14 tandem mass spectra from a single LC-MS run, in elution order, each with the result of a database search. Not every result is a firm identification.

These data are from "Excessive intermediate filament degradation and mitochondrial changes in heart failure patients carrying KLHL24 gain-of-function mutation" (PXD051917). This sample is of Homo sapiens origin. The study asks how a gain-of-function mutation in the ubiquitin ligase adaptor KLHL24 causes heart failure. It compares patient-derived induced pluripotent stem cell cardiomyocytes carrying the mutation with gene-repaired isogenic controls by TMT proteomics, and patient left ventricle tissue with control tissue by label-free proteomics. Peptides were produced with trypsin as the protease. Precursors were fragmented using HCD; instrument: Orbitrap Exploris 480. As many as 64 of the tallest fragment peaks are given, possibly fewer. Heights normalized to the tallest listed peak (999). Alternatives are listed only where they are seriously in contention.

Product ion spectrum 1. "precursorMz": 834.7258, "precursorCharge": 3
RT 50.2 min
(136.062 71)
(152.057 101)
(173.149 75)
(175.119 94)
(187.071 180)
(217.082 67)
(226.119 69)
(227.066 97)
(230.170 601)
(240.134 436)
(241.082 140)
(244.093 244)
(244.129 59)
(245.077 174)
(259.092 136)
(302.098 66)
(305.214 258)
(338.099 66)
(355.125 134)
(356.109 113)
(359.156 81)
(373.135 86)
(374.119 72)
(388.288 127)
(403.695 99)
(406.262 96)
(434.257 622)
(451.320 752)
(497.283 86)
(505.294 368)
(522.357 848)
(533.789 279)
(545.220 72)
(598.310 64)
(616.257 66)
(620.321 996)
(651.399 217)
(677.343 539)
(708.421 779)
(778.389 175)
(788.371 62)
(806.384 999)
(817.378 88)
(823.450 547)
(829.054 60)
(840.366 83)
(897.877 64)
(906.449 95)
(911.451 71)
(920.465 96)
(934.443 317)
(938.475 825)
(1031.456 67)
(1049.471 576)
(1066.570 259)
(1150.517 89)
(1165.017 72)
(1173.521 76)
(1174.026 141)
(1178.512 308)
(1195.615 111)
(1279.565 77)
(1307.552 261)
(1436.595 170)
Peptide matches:
1. EADGEQDEEEK(+304.21)DDGEAK(+304.21)	85%
Modifications: a TMTpro tag on K11 and a TMTpro tag on K17
Precursor mass error: +0.7 ppm
Explained intensity: 35%
Source protein: Cell division cycle and apoptosis regulator protein 1 (CCAR1, Q8IX12)
Order not shown by the fragments: E1-G4, E5-K11
Ions assigned: 451.320 [y1]; 522.357 [y2]; 651.399 [y3]; 708.421 [y4]; 823.450 [y5]; 938.475 [y6]; 373.135 [b4]; 840.366 [b12++]; 897.877 [b13++]; 920.465 [y6-H2O]; 355.125 [b4-H2O]; 829.054 [prec-NH3+++]; 244.093 [internal ADG]; 302.098 [internal DGE]; 356.109 [internal DEE-H2O]; 374.119 [internal DEE]; 305.214 [cleaved tag]

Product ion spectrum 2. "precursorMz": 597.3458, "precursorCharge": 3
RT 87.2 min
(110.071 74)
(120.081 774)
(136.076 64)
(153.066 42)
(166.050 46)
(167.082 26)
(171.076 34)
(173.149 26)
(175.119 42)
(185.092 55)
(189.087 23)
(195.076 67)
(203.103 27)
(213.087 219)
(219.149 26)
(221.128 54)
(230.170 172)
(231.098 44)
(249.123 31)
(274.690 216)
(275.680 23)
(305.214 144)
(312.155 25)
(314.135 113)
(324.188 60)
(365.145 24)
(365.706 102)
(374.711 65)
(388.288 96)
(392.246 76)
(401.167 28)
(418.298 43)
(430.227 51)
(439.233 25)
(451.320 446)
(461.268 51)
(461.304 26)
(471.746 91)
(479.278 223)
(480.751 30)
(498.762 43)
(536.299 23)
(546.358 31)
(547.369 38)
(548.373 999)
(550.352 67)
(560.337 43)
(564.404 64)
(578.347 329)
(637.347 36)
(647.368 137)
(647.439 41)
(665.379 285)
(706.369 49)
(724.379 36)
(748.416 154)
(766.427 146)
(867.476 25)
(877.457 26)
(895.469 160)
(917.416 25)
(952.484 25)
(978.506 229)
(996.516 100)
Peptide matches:
1. (+304.21)-SSVSTETFVPK(+304.21)	99%
Modifications: a TMTpro tag on the N-terminus and a TMTpro tag on K11
Precursor mass error: +2.1 ppm
Explained intensity: 74%
Source protein: Required for meiotic nuclear division protein 1 homolog (RMND1, Q9NWS8)
Order not shown by the fragments: none
Ions assigned: 451.320 [y1]; 548.373 [y2]; 274.690 [y2++]; 647.439 [y3]; 392.246 [b1]; 479.278 [b2]; 578.347 [b3]; 665.379 [b4]; 766.427 [b5]; 895.469 [b6]; 996.516 [b7]; 461.268 [b2-H2O]; 560.337 [b3-H2O]; 647.368 [b4-H2O]; 748.416 [b5-H2O]; 877.457 [b6-H2O]; 978.506 [b7-H2O]; 550.352 [a3]; 867.476 [a6]; 171.076 [internal ST-H2O]; 189.087 [internal ST]; 203.103 [internal TE-CO]; 213.087 [internal TE-H2O]; 221.128 [internal TF-CO]; 231.098 [internal TE]; 249.123 [internal TF]; 120.081 [immonium F]; 305.214 [cleaved tag]

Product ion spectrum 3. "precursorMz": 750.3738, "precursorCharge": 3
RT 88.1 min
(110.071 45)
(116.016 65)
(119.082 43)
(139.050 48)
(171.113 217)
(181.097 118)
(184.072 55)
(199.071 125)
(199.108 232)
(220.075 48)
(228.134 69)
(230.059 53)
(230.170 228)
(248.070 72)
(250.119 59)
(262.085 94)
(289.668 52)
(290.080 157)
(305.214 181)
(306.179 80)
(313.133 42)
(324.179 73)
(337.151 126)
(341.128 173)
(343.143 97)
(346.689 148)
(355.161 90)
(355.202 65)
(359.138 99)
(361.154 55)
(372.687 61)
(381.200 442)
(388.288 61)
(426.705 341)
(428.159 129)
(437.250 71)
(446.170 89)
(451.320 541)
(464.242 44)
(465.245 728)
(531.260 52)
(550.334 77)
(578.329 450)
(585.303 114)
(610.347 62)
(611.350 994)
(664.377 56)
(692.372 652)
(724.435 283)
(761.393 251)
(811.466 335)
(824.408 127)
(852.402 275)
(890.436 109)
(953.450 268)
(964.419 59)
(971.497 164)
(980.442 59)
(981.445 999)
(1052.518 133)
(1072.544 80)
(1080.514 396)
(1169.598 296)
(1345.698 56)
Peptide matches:
1. (+304.21)-C(+57.02)LNC(+57.02)EVPTC(+57.02)SLC(+57.02)K(+304.21)	99%
Modifications: a TMTpro tag on the N-terminus, carbamidomethylation on C1, carbamidomethylation on C4, carbamidomethylation on C9, carbamidomethylation on C12 and a TMTpro tag on K13
Precursor mass error: +1.2 ppm
Explained intensity: 75%
Source protein: Tripartite motif-containing protein 55 (TRIM55, Q9BYV6)
Order not shown by the fragments: none
Ions assigned: 451.320 [y1]; 611.350 [y2]; 306.179 [y2++]; 724.435 [y3]; 811.466 [y4]; 971.497 [y5]; 1072.544 [y6]; 1169.598 [y7]; 585.303 [y7++]; 465.245 [b1]; 578.329 [b2]; 692.372 [b3]; 852.402 [b4]; 981.445 [b5]; 1080.514 [b6]; 964.419 [b5-NH3]; 437.250 [a1]; 550.334 [a2]; 664.377 [a3]; 824.408 [a4]; 953.450 [a5]; 1052.518 [a6]; 171.113 [internal PT-CO]; 181.097 [internal PT-H2O]; 199.108 [internal PT]; 220.075 [internal C(+57.02)S-CO]; 228.134 [internal LN]; 230.059 [internal C(+57.02)S-H2O]; 248.070 [internal C(+57.02)S]; 262.085 [internal TC(+57.02)]; 290.080 [internal C(+57.02)E]; 341.128 [internal PTC(+57.02)-H2O]; 343.143 [internal C(+57.02)SL-H2O]; 359.138 [internal PTC(+57.02)]; 361.154 [internal C(+57.02)SL]; 446.170 [internal PTC(+57.02)S]; 305.214 [cleaved tag]

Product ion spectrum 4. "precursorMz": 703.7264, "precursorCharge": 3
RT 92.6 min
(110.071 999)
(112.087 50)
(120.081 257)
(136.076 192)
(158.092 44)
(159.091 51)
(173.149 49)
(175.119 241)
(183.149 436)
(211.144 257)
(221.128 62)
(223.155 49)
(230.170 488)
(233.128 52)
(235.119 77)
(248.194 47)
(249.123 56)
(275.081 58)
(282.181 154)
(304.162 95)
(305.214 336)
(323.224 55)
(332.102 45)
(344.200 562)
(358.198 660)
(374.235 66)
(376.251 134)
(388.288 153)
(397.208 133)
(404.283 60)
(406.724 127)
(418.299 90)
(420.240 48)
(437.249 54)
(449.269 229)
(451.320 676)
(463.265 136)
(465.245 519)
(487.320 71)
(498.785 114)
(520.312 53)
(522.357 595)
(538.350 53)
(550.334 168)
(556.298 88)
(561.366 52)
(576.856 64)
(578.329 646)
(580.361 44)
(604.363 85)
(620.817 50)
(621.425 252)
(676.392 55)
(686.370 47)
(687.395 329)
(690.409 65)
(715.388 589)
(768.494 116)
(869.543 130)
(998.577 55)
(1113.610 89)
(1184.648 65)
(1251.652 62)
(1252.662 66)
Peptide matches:
1. (+304.21)-C(+57.02)LHPLAN(+0.98)ETFVAK(+304.21)	99%
Modifications: a TMTpro tag on the N-terminus, carbamidomethylation on C1, deamidation on N7 and a TMTpro tag on K13
Precursor mass error: -0.6 ppm
Explained intensity: 70%
Source protein: Four and a half LIM domains protein 1 (FHL1, Q13642)
Order not shown by the fragments: none
Ions assigned: 451.320 [y1]; 522.357 [y2]; 621.425 [y3]; 768.494 [y4]; 869.543 [y5]; 998.577 [y6]; 1113.610 [y7]; 1184.648 [y8]; 465.245 [b1]; 578.329 [b2]; 715.388 [b3]; 358.198 [b3++]; 406.724 [b4++]; 463.265 [b5++]; 498.785 [b6++]; 556.298 [b7++]; 620.817 [b8++]; 437.249 [a1]; 550.334 [a2]; 687.395 [a3]; 183.149 [internal PL-CO]; 211.144 [internal PL]; 221.128 [internal TF-CO]; 235.119 [internal HP]; 249.123 [internal TF]; 282.181 [internal PLA]; 397.208 [internal PLAN(+0.98)]; 110.071 [immonium H]; 120.081 [immonium F]; 305.214 [cleaved tag]

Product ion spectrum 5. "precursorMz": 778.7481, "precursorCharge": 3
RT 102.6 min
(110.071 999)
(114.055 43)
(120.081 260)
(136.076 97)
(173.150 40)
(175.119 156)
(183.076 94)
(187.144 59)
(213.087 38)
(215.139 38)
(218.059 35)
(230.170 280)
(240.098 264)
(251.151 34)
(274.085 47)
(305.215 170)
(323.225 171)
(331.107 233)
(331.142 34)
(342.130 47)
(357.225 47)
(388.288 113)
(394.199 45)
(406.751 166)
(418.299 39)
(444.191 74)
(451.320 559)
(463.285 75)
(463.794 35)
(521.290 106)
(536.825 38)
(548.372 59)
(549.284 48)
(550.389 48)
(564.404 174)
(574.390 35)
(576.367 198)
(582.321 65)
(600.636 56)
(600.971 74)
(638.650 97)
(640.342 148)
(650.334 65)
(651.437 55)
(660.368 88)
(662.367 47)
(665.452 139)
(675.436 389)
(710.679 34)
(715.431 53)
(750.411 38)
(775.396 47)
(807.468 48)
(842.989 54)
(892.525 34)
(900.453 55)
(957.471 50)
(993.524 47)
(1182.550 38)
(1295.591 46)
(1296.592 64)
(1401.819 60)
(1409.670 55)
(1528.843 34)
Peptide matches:
1. (+304.21)-SAIVHLIN(+0.98)YQDDAELATR	75%
Ions assigned: 175.119 [y1]; 660.368 [y6]; 775.396 [y7]; 463.285 [b2]; 576.367 [b3]; 675.436 [b4]; 406.751 [b5++]; 548.372 [a3]; 110.071 [immonium H]; 136.076 [immonium Y]; 305.215 [cleaved tag]

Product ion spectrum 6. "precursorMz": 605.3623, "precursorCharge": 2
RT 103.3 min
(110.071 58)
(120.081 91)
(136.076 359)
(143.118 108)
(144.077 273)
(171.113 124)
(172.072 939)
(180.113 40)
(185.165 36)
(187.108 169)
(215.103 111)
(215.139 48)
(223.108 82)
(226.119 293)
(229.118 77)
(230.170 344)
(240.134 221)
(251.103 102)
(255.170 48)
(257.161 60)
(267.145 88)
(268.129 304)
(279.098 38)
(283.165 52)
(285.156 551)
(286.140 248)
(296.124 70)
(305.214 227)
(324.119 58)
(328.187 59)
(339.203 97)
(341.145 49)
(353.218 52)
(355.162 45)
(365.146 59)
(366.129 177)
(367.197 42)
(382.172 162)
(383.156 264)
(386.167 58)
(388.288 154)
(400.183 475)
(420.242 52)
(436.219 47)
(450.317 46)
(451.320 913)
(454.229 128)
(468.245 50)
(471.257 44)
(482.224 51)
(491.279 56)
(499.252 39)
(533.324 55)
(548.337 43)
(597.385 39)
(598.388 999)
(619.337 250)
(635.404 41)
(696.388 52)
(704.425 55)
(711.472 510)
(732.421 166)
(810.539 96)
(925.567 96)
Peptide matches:
1. NGLDVLFK(+304.21)	99%
Modifications: a TMTpro tag on K8
Precursor mass error: +0.9 ppm
Explained intensity: 66%
Source protein: Mitochondrial 2-oxoglutarate/malate carrier protein (SLC25A11, Q02978)
Order not shown by the fragments: none
Ions assigned: 451.320 [y1]; 598.388 [y2]; 711.472 [y3]; 810.539 [y4]; 925.567 [y5]; 548.337 [y7++]; 172.072 [b2]; 285.156 [b3]; 400.183 [b4]; 499.252 [b5]; 267.145 [b3-H2O]; 268.129 [b3-NH3]; 382.172 [b4-H2O]; 383.156 [b4-NH3]; 482.224 [b5-NH3]; 144.077 [a2]; 257.161 [a3]; 471.257 [a5]; 143.118 [internal GL-CO]; 171.113 [internal GL]; 187.108 [internal DV-CO]; 215.103 [internal DV]; 229.118 [internal LD]; 286.140 [internal GLD]; 328.187 [internal LDV]; 120.081 [immonium F]; 305.214 [cleaved tag]

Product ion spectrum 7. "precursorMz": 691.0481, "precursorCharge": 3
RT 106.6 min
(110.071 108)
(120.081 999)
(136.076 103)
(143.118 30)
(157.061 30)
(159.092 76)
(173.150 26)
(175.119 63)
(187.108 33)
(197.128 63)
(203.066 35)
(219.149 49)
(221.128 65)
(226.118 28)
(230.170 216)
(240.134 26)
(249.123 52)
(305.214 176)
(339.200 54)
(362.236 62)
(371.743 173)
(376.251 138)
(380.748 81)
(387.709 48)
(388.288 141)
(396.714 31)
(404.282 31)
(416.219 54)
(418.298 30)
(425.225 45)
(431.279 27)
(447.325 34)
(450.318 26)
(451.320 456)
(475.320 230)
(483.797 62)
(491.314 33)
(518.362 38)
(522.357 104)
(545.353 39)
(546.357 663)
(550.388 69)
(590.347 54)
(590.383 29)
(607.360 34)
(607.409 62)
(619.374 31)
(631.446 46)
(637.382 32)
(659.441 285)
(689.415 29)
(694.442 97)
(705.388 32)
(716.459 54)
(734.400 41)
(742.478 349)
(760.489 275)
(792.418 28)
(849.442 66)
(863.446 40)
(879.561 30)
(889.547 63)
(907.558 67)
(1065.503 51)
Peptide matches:
1. (+304.21)-GLAITFVSDEN(-17.03)DAK(+304.21)	75%
Ions assigned: 451.320 [y1]; 522.357 [y2]; 637.382 [y3]; 734.400 [y4]; 863.446 [y5]; 1065.503 [y7]; 362.236 [b1]; 475.320 [b2]; 546.357 [b3]; 659.441 [b4]; 760.489 [b5]; 907.558 [b6]; 619.374 [y3-H2O]; 742.478 [b5-H2O]; 889.547 [b6-H2O]; 447.325 [a2]; 518.362 [a3]; 631.446 [a4]; 879.561 [a6]; 187.108 [internal VS]; 203.066 [internal SD]; 221.128 [internal TF-CO]; 249.123 [internal TF]; 120.081 [immonium F]; 305.214 [cleaved tag]

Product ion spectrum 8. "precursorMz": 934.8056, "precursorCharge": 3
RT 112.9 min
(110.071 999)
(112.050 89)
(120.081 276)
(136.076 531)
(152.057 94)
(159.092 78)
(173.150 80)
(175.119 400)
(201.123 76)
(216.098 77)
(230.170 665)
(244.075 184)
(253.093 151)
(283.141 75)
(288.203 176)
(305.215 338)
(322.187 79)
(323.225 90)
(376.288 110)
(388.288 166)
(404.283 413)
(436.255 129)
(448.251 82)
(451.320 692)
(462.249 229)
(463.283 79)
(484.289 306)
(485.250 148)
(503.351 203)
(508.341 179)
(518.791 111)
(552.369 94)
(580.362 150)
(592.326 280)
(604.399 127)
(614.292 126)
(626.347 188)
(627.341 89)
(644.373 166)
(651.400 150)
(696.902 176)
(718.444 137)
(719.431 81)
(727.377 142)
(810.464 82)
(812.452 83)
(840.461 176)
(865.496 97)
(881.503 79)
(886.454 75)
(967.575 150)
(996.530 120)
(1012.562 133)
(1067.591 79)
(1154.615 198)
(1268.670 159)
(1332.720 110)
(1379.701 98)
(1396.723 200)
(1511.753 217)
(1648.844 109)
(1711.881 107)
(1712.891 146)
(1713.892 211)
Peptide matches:
1. (+304.21)-VVTNYN(+0.98)SAHDQNSNLLIEYFR	98%
Modifications: a TMTpro tag on the N-terminus and deamidation on N6
Precursor mass error: +0.2 ppm
Explained intensity: 46%
Source protein: Protein-glutamine gamma-glutamyltransferase 2 (TGM2, P21980)
Order not shown by the fragments: S7-H9, N12-S13, N14-L15
Ions assigned: 175.119 [y1]; 322.187 [y2]; 485.250 [y3]; 614.292 [y4]; 727.377 [y5]; 840.461 [y6]; 1067.591 [y8]; 1268.670 [y10]; 1396.723 [y11]; 1511.753 [y12]; 404.283 [b1]; 503.351 [b2]; 604.399 [b3]; 718.444 [b4]; 881.503 [b5]; 996.530 [b6]; 1379.701 [y11-NH3]; 376.288 [a1]; 201.123 [internal VT]; 216.098 [internal TN]; 253.093 [internal HD]; 110.071 [immonium H]; 120.081 [immonium F]; 136.076 [immonium Y]; 305.215 [cleaved tag]

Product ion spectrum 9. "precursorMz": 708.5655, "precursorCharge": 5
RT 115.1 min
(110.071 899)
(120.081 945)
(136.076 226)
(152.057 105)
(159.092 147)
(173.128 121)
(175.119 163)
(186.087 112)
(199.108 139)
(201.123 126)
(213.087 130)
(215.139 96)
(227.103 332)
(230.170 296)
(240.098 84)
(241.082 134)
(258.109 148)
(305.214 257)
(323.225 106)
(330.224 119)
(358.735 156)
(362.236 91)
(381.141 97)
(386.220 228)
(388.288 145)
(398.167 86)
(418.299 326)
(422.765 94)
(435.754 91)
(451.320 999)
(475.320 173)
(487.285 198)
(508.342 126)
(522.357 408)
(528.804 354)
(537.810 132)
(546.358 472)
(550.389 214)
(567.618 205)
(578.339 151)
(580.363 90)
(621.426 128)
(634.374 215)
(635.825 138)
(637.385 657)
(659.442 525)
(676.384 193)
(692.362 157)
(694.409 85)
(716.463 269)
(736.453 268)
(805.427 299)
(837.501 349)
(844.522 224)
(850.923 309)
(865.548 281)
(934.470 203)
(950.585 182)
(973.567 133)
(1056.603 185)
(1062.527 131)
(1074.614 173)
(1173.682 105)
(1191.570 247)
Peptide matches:
1. (+304.21)-TLDHVLTHGC(+57.02)FDIFTTEEDHPFAVK(+304.21) with an M+1 precursor	90%
Modifications: a TMTpro tag on the N-terminus, carbamidomethylation on C10 and a TMTpro tag on K25
Explained intensity: 32%
Source protein: Tubulin-specific chaperone D (TBCD, Q9BTW9)
Order not shown by the fragments: T1-D3, L6-D12, I13-H20, P21-F22
Ions assigned: 451.320 [y1]; 550.389 [y2]; 621.426 [y3]; 865.548 [y5]; 634.374 [b3]; 386.220 [b4++]; 435.754 [b5++]; 850.923 [b12++]; 567.618 [b12+++]; 110.071 [immonium H]; 120.081 [immonium F]; 305.214 [cleaved tag]

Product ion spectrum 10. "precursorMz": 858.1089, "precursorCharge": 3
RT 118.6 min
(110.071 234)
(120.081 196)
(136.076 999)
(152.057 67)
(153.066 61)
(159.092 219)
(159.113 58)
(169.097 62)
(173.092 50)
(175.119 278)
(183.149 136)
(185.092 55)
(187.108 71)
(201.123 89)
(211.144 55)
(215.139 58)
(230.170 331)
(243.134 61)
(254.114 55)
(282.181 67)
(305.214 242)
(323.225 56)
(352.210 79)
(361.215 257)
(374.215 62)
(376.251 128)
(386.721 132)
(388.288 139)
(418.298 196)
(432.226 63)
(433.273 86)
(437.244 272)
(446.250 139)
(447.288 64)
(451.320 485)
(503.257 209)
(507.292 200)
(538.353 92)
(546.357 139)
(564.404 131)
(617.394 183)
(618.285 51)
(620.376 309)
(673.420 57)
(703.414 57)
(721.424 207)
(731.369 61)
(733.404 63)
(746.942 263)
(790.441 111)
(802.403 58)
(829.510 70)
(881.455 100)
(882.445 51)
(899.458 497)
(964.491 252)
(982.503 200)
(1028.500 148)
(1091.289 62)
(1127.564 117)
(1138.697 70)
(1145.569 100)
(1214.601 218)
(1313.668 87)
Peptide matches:
1. (+304.21)-AMLTC(+57.02)TYLVSVEPALDEQAR with an M+1 precursor	99%
Modifications: a TMTpro tag on the N-terminus and carbamidomethylation on C5
Explained intensity: 50%
Source protein: Maestro heat-like repeat-containing protein family member 1 (MROH1, Q8NDA8)
Order not shown by the fragments: Q18-A19
Ions assigned: 175.119 [y1]; 374.215 [y3]; 503.257 [y4]; 618.285 [y5]; 731.369 [y6]; 802.403 [y7]; 899.458 [y8]; 1028.500 [y9]; 1127.564 [y10]; 1214.601 [y11]; 1313.668 [y12]; 376.251 [b1]; 507.292 [b2]; 620.376 [b3]; 721.424 [b4]; 881.455 [b5]; 982.503 [b6]; 1145.569 [b7]; 703.414 [b4-H2O]; 964.491 [b6-H2O]; 159.113 [internal VS-CO]; 169.097 [internal PA]; 187.108 [internal VS]; 215.139 [internal LT]; 282.181 [internal PAL]; 136.076 [immonium Y]; 305.214 [cleaved tag]

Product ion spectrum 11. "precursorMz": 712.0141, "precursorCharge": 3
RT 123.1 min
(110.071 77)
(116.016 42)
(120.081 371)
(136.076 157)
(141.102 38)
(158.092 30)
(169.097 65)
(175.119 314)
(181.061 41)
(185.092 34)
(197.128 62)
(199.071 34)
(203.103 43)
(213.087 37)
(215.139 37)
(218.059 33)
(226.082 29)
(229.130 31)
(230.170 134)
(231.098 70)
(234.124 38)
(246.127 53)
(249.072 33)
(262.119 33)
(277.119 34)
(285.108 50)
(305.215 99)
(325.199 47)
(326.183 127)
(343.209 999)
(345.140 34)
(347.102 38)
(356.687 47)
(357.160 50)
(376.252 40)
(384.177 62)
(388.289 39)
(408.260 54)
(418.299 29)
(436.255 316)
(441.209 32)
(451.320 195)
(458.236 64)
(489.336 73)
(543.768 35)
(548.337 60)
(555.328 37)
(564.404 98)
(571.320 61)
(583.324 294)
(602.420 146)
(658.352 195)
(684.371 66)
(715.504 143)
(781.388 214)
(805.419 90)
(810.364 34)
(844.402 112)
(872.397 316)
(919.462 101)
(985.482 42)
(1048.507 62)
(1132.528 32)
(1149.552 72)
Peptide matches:
1. (+304.21)-MFEC(+57.02)ITENFSIDPAR	99%
Modifications: a TMTpro tag on the N-terminus and carbamidomethylation on C4
Precursor mass error: +0.4 ppm
Explained intensity: 69%
Order not shown by the fragments: E3-C4, P13-A14
Ions assigned: 175.119 [y1]; 343.209 [y3]; 458.236 [y4]; 571.320 [y5]; 658.352 [y6]; 805.419 [y7]; 919.462 [y8]; 1048.507 [y9]; 1149.552 [y10]; 436.255 [b1]; 583.324 [b2]; 872.397 [b4]; 985.482 [b5]; 158.092 [y1-NH3]; 229.130 [y2-NH3]; 325.199 [y3-H2O]; 326.183 [y3-NH3]; 441.209 [y4-NH3]; 1132.528 [y10-NH3]; 408.260 [a1]; 555.328 [a2]; 684.371 [a3]; 844.402 [a4]; 141.102 [internal PA-CO]; 169.097 [internal PA]; 185.092 [internal DP-CO]; 197.128 [internal IT-H2O]; 203.103 [internal TE-CO]; 213.087 [internal DP]; 215.139 [internal IT]; 231.098 [internal TE]; 234.124 [internal NF-CO]; 262.119 [internal NF]; 277.119 [internal FE]; 345.140 [internal TEN]; 120.081 [immonium F]; 305.215 [cleaved tag]

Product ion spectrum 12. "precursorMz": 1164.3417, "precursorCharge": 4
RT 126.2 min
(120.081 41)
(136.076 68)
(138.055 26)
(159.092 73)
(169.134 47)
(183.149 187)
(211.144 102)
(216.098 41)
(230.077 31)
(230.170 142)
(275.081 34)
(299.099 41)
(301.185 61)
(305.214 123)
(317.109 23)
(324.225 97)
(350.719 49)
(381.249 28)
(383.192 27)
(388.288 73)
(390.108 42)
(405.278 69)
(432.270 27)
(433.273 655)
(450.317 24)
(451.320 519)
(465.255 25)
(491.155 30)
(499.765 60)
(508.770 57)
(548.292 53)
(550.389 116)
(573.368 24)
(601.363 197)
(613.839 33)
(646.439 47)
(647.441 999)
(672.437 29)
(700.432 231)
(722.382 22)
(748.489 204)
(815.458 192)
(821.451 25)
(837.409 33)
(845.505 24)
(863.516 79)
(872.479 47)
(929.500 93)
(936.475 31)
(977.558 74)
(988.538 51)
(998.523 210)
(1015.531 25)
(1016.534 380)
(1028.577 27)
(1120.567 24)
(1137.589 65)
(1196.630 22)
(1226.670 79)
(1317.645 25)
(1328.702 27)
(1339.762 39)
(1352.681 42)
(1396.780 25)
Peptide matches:
1. (+304.21)-QPAVDGGSPILGYFIDK(+304.21)C(+57.02)EVGTDSWSQC(+57.02)NDTPVK(+304.21) with an M+1 precursor	99%
Modifications: a TMTpro tag on the N-terminus, a TMTpro tag on K17, carbamidomethylation on C18, carbamidomethylation on C28 and a TMTpro tag on K34
Explained intensity: 86%
Source protein: Myomesin-1 (MYOM1, P52179)
Order not shown by the fragments: P2-A3, P9-I10, Y13-E19, V20-W25, S26-Q27
Ions assigned: 451.320 [y1]; 550.389 [y2]; 647.441 [y3]; 324.225 [y3++]; 748.489 [y4]; 863.516 [y5]; 977.558 [y6]; 1137.589 [y7]; 1352.681 [y9]; 433.273 [b1]; 601.363 [b3]; 700.432 [b4]; 815.458 [b5]; 872.479 [b6]; 929.500 [b7]; 1016.534 [b8]; 1226.670 [b10]; 1339.762 [b11]; 1396.780 [b12]; 1328.702 [b19++]; 845.505 [y5-H2O]; 1120.567 [y7-NH3]; 998.523 [b8-H2O]; 405.278 [a1]; 573.368 [a3]; 672.437 [a4]; 988.538 [a8]; 183.149 [internal PI-CO]; 211.144 [internal PI]; 216.098 [internal SQ]; 230.077 [internal ND]; 275.081 [internal C(+57.02)N]; 317.109 [internal DGGS]; 381.249 [internal PILG]; 383.192 [internal PAVD]; 390.108 [internal C(+57.02)ND]; 491.155 [internal C(+57.02)NDT]; 722.382 [internal K(+304.21)C(+57.02)E]; 821.451 [internal IDK(+304.21)C(+57.02)]; 837.409 [internal DK(+304.21)C(+57.02)E]; 120.081 [immonium F]; 136.076 [immonium Y]; 159.092 [immonium W]; 305.214 [cleaved tag]

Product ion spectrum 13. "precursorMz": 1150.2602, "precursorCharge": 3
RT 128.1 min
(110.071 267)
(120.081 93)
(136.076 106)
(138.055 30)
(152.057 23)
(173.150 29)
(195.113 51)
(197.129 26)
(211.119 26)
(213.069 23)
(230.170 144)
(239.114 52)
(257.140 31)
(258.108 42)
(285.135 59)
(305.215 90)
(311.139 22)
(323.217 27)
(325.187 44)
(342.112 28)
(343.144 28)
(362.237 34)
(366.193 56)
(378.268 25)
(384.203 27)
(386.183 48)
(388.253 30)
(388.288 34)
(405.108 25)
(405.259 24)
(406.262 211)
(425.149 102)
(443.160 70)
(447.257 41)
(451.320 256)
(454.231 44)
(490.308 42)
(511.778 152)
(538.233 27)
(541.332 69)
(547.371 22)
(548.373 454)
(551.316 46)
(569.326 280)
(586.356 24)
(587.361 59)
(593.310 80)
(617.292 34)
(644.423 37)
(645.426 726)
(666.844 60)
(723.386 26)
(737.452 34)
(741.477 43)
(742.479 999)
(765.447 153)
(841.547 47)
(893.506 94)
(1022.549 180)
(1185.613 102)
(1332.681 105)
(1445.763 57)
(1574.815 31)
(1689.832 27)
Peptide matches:
1. (+304.21)-TYPVQEYFLEDC(+57.02)IQMTHFVPPPK(+304.21) with an M+1 precursor	99%
Modifications: a TMTpro tag on the N-terminus, carbamidomethylation on C12 and a TMTpro tag on K23
Explained intensity: 80%
Source protein: ATP-dependent RNA helicase A (DHX9, Q08211)
Order not shown by the fragments: P3-V4, C12-F18
Ions assigned: 451.320 [y1]; 548.373 [y2]; 645.426 [y3]; 323.217 [y3++]; 742.479 [y4]; 841.547 [y5]; 406.262 [b1]; 569.326 [b2]; 765.447 [b4]; 893.506 [b5]; 1022.549 [b6]; 1185.613 [b7]; 1332.681 [b8]; 1445.763 [b9]; 1574.815 [b10]; 1689.832 [b11]; 551.316 [b2-H2O]; 378.268 [a1]; 541.332 [a2]; 737.452 [a4]; 195.113 [internal PP]; 197.129 [internal PV]; 211.119 [internal TH-CO]; 239.114 [internal TH]; 257.140 [internal HF-CO]; 258.108 [internal QE]; 285.135 [internal HF]; 311.139 [internal YF]; 325.187 [internal PVQ]; 384.203 [internal HFV]; 386.183 [internal THF]; 405.108 [internal EDC(+57.02)]; 454.231 [internal PVQE]; 617.292 [internal PVQEY]; 110.071 [immonium H]; 120.081 [immonium F]; 136.076 [immonium Y]; 305.215 [cleaved tag]

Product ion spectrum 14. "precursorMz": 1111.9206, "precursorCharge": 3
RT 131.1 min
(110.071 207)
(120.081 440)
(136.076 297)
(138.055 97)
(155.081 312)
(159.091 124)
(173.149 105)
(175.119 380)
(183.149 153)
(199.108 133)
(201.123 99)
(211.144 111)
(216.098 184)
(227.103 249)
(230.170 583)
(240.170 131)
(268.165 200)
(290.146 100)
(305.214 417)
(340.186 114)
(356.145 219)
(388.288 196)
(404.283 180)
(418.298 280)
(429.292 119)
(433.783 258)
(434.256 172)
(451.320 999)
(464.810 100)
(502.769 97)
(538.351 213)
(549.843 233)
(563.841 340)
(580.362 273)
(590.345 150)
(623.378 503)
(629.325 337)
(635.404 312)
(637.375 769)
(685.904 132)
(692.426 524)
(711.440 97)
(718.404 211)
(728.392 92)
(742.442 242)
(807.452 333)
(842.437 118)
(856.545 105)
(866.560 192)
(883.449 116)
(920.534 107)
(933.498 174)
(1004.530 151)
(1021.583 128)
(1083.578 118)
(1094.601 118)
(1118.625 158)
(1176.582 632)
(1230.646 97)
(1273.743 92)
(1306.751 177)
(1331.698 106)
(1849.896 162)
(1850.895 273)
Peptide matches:
1. (+304.21)-EK(+304.21)PYFPIPEEYTFIQNVPLEDR with an M+1 precursor	70%
Ions assigned: 175.119 [y1]; 290.146 [y2]; 629.325 [y5]; 728.392 [y6]; 842.437 [y7]; 1083.578 [y9]; 1230.646 [y10]; 1331.698 [y11]; 1849.896 [y15]; 434.256 [b1]; 866.560 [b2]; 433.783 [b2++]; 563.841 [b4++]; 1273.743 [b5]; 637.375 [b5++]; 685.904 [b6++]; 742.442 [b7++]; 1176.582 [y19-H2O++]; 340.186 [internal IPE]; 356.145 [internal PEE]; 120.081 [immonium F]; 136.076 [immonium Y]; 305.214 [cleaved tag]; 1850.895 [y15 iso1]